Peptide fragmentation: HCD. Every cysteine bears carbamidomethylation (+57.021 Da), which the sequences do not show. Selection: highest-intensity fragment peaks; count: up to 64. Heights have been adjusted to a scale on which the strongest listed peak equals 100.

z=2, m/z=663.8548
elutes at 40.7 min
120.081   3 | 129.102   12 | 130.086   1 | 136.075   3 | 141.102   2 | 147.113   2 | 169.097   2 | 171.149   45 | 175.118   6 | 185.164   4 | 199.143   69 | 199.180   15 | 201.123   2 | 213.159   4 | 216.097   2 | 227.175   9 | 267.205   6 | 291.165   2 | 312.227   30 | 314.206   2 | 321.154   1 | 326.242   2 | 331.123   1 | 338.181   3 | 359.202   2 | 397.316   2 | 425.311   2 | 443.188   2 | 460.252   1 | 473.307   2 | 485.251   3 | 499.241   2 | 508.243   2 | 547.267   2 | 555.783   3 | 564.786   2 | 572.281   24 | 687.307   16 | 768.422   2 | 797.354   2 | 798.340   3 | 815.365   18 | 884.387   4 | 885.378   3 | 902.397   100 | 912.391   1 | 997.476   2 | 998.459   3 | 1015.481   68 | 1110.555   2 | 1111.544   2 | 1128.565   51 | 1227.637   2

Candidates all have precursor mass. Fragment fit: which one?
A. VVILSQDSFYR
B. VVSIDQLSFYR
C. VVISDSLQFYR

A fits best. Compare the matched b and y ions: 15 for A, 8 for B and 10 for C.

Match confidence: confident
Peaks accounted for: [(120.081, "F immonium"), (136.075, "Y immonium"), (171.149, "a2"), (175.118, "y1"), (185.164, "internal-VI-CO"), (199.143, "b2"), (199.180, "internal-IL-CO"), (201.123, "internal-LS"), (213.159, "internal-VI"), (216.097, "internal-SQ"), (227.175, "internal-IL"), (312.227, "b3"), (314.206, "internal-ILS"), (321.154, "y2-NH3"), (326.242, "internal-VIL"), (331.123, "internal-SQD"), (338.181, "y2"), (397.316, "a4"), (425.311, "b4"), (443.188, "y7-NH3++"), (485.251, "y3"), (499.241, "y8-H2O++"), (508.243, "y8++"), (555.783, "y9-H2O++"), (564.786, "y9++"), (572.281, "y4"), (687.307, "y5"), (797.354, "y6-H2O"), (798.340, "y6-NH3"), (815.365, "y6"), (884.387, "y7-H2O"), (885.378, "y7-NH3"), (902.397, "y7"), (997.476, "y8-H2O"), (998.459, "y8-NH3"), (1015.481, "y8"), (1110.555, "y9-H2O"), (1111.544, "y9-NH3"), (1128.565, "y9"), (1227.637, "y10")]